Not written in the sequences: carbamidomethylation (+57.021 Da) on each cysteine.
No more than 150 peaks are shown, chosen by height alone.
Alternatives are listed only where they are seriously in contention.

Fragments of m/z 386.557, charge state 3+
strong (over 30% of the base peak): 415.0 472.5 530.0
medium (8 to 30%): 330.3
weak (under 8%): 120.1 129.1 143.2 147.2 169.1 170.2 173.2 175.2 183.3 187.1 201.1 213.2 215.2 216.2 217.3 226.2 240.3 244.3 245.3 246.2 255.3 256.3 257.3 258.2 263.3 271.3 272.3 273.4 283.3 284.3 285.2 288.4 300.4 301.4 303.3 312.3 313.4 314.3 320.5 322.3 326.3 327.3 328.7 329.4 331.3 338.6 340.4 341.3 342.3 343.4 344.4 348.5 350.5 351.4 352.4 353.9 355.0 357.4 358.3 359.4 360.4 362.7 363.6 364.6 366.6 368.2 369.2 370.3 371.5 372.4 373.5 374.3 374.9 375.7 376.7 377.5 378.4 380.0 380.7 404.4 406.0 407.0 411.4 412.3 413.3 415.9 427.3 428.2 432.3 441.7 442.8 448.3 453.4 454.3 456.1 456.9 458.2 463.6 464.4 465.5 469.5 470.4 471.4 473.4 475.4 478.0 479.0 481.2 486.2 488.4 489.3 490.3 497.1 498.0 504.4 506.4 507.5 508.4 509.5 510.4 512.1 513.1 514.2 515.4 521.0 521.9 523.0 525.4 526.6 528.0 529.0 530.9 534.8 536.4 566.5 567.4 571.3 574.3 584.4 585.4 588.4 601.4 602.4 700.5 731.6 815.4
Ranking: {"VDDPFIKVPK": "99%"}
Theoretical neutral mass: 1156.6492 Da; Explained intensity: 65%; Backbone bonds with an ion: 3 of 9; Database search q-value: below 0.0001; Stretches of unproven order: P4-K10
Fragment annotation: {"530.0": "y9 2+", "472.5": "y8 2+", "415.0": "y7 2+", "330.3": "b3", "215.2": "b2", "521.0": "y9-H2O 2+", "187.1": "a2"}

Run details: Taxon: Magallana gigas. Experimental condition: material: gill mitochondria; extract: phosphoprotein-enriched mitochondrial proteins. The protein sample was treated with trypsin for digestion. Fragment m/z values are accurate only to about 0.5.